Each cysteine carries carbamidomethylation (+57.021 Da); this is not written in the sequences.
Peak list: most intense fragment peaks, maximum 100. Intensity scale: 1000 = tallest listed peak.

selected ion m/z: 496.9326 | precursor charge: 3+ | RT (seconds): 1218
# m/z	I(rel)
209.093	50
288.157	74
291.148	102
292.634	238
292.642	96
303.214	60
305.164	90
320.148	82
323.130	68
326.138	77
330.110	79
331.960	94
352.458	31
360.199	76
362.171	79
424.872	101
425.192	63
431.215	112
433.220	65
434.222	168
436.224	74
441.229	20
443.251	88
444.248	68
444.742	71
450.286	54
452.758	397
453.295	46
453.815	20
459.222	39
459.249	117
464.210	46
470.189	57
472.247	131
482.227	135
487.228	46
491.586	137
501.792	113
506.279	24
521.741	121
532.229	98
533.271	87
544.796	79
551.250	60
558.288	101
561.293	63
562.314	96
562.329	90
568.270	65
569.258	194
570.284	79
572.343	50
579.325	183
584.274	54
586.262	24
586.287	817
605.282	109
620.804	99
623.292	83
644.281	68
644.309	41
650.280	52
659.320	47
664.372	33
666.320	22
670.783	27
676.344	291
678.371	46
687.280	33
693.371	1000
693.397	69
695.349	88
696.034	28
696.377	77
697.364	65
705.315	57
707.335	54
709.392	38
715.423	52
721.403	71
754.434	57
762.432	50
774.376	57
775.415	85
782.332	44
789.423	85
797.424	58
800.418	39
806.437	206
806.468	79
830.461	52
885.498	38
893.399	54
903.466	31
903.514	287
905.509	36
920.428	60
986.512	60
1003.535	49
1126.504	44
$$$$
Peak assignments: y2 = 303.214, y3 = 450.286, y4 = 579.325, y5 = 693.371, y6 = 806.437, y7 = 903.514, y8^2 = 501.792, b5 = 586.287, y5-NH3 = 676.344, y6-NH3 = 789.423, y7-H2O = 885.498, y7-H2O^2 = 443.251, b4-NH3 = 470.189, b5-H2O = 568.270, b5-NH3 = 569.258, b6-NH3 = 666.320, a5 = 558.288, int. EFR = 433.220
Ranking:
#1 NKDEVPINEFRK: 0.99
Theoretical neutral mass: 1487.7732 Da; Precursor mass error: +1.8 ppm; Share of listed intensity explained: 38%; Backbone bonds with an ion: 7 of 11; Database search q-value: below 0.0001; Protein: Isoleucine--tRNA ligase (ileS, P0C123); Position in protein: 121-132; Measured neutral mass: 1487.776 Da; Residues the ladder does not order: N1-E4, R11-K12

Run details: Organism of origin: Brucella abortus. Experimental condition: material: cell lysate; extract: Strep-tag affinity pull-down of MpcA (MagStrep XT beads). Protease used: trypsin. Acquisition was done on timsTOF Pro.